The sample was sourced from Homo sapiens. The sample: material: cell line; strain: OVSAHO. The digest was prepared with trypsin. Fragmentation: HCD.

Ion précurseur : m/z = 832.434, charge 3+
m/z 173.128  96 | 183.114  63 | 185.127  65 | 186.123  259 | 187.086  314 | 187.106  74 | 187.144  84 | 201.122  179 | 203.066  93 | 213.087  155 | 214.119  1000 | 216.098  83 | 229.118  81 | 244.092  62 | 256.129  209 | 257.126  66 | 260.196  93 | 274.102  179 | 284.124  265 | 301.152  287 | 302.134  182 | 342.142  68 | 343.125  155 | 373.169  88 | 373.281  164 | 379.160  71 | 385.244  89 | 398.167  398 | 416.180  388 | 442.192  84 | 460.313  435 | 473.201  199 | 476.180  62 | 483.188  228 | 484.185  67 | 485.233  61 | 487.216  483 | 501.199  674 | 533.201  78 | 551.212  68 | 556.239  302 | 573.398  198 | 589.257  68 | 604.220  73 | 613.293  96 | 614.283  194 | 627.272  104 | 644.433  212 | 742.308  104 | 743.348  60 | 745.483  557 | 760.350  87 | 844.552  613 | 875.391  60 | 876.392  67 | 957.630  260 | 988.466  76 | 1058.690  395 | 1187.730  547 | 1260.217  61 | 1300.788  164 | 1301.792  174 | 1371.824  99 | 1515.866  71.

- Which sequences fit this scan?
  {"(carb)-AVSDASAGDYGSAIETLVTAISLIK": "99%"}

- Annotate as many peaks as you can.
  173.13 internal-VT-CO, 183.11 internal-VT-H2O, 185.13 internal-AI, 186.12 a2, 187.11 internal-VS, 187.14 y3^2+, 201.12 internal-VT, 203.07 internal-SD, 214.12 b2, 216.10 internal-SAG, 244.09 internal-AGD, 260.20 y2, 274.10 internal-SDA, 284.12 internal-VSD-H2O, 301.15 b3, 302.13 internal-VSD, 373.17 internal-VSDA, 373.28 y3, 379.16 internal-YGSA, 385.24 internal-LVTA, 398.17 b4-H2O, 416.18 b4, 460.31 y4, 487.22 b5, 556.24 b6-H2O, 573.40 y5, 627.27 b7-H2O, 644.43 y6, 745.48 y7, 844.55 y8, 957.63 y9, 1058.69 y10, 1187.73 y11, 1300.79 y12, 1301.79 y12 isotope, 1371.82 y13

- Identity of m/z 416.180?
  Peak at m/z 416.180, assigned b4: the first 4 residues (AVSD), charge 1+.

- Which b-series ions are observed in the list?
  b2, b3, b4 and b5.

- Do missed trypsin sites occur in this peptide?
  Missed cleavages: none.

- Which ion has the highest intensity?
  Ion: b2. m/z: 214.119. Corresponds to the first 2 residues (AV), charge 1+.